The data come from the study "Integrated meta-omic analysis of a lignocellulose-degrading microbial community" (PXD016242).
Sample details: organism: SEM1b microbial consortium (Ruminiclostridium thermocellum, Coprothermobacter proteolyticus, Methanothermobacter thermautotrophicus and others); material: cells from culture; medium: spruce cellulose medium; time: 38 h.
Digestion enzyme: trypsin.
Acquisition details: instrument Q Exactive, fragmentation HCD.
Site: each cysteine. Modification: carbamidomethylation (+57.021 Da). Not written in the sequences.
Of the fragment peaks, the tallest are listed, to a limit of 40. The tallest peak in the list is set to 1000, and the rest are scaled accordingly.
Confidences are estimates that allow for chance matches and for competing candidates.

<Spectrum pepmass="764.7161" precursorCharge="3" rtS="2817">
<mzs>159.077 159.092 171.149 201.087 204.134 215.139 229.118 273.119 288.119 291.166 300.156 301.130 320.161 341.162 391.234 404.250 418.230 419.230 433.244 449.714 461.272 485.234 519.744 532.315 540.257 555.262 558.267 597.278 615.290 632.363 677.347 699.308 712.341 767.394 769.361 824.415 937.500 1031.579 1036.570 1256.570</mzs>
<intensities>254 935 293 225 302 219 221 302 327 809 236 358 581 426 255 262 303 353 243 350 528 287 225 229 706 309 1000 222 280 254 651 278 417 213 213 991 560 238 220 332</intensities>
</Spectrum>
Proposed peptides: unassigned